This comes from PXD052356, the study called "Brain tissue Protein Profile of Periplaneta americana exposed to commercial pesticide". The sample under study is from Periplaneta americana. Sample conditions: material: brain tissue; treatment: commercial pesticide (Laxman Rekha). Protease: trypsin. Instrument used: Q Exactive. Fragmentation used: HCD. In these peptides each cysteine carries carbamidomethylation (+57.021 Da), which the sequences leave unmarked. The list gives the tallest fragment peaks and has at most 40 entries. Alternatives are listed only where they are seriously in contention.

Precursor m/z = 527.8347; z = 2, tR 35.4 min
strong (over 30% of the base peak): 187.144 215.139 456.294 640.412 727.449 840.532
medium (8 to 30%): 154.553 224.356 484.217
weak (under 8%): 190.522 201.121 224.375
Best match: TIISLAPALR
Estimated confidence: 0.90
Modified residues: none | Molecular formula: C48H87N13O13 | Mass error: +0.2 ppm | Explained intensity: 87% | Measured neutral mass: 1053.655 Da | Residues whose order the peaks leave open: T1-I2, L5-A6, P7-R10
Peak labels: {"456.294": "y4", "640.412": "y6", "727.449": "y7", "840.532": "y8", "215.139": "b2", "187.144": "a2"}